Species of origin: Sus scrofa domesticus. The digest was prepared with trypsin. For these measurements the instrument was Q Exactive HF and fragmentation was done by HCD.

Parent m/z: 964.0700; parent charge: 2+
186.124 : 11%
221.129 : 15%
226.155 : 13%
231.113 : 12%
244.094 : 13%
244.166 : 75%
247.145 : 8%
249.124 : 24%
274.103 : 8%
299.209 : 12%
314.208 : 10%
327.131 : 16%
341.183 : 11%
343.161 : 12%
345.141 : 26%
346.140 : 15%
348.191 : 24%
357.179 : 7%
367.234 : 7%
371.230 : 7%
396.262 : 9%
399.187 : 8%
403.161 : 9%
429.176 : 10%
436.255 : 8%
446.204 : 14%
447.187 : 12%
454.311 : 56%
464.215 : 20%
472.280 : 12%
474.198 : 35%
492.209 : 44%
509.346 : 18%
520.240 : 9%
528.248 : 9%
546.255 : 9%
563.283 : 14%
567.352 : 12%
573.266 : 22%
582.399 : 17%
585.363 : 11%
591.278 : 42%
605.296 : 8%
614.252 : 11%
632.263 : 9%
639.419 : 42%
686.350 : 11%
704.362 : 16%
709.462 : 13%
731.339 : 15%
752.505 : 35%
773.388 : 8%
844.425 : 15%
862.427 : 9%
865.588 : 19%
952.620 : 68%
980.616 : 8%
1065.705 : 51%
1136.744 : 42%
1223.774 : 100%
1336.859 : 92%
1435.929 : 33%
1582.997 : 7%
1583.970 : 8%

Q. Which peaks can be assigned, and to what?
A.
* 244.166 = y2 +PK
* 582.399 = y5 +KPL
* 639.419 = y6 +G
* 752.505 = y7 +L
* 865.588 = y8 +I
* 952.620 = y9 +S
* 1065.705 = y10 +I
* 1136.744 = y11 +A
* 1223.774 = y12 +S
* 1336.859 = y13 +L
* 1435.929 = y14 +V
* 1582.997 = y15 +F
* 244.094 = b3 +AGD
* 345.141 = b4 +T
* 492.209 = b5 +F
* 591.278 = b6 +V
* 704.362 = b7 +L
* 862.427 = b9 +SA
* 226.155 = y2-H2O
* 709.462 = y14-H2O^2
* 327.131 = b4-H2O
* 474.198 = b5-H2O
* 573.266 = b6-H2O
* 686.350 = b7-H2O
* 773.388 = b8-H2O
* 844.425 = b9-H2O
* 464.215 = a5
* 563.283 = a6
* 186.124 = int GK
* 221.129 = int TF-CO
* 231.113 = int TF-H2O
* 247.145 = int FV
* 249.124 = int TF
* 274.103 = int GDT
* 299.209 = int LGK
* 314.208 = int ISI
* 348.191 = int TFV
* 371.230 = int VLSA
* 396.262 = int LGKP

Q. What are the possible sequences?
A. AGDTFVLSAISILGKPLPK - 0.99